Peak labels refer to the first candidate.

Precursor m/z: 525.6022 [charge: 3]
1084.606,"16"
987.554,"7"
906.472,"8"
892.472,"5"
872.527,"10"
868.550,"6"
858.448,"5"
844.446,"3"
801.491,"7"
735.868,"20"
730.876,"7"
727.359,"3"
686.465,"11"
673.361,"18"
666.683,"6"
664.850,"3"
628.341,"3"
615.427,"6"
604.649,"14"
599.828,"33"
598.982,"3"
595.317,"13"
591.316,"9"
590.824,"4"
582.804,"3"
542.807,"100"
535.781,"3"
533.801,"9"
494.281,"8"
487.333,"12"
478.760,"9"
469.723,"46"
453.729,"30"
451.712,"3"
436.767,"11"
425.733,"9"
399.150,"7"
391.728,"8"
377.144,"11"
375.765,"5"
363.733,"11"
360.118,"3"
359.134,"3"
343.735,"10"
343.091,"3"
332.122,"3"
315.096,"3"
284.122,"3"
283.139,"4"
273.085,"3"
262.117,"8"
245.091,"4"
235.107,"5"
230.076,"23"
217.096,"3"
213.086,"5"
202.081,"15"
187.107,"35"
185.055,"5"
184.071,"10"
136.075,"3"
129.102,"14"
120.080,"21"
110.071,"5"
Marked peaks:
487.333 → y4
615.427 → y5 +K
686.465 → y6 +A
343.735 → y6++
801.491 → y7 +D
872.527 → y8 +A
436.767 → y8++
987.554 → y9 +D
494.281 → y9++
1084.606 → y10 +P
542.807 → y10++
599.828 → y11++ +N
673.361 → y12++ +F
730.876 → y13++ +D
230.076 → b2 +ND
377.144 → b3 +F
129.102 → y1-H2O
533.801 → y10-H2O++
590.824 → y11-H2O++
591.316 → y11-NH3++
664.850 → y12-NH3++
359.134 → b3-H2O
360.118 → b3-NH3
202.081 → a2
213.086 → internal-PD
262.117 → internal-FN
284.122 → internal-PDA
399.150 → internal-PDAD
120.080 → Imm-F
ID: NDFNPDADAKALRK [0.99]
PTMs: none
Calculated mass: 1573.7849 Da
Share of listed intensity explained: 56%
Bond coverage: 10 of 13
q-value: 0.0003
Protein: Annexin A6 (ANXA6, P08133)
Protein positions: 361-374
Species: Homo sapiens

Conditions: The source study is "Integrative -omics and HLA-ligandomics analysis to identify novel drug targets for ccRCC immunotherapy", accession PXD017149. Source organism: Homo sapiens. Sample preparation did not include digestion with a protease. Mass spectrometer LTQ Orbitrap, fragmentation HCD.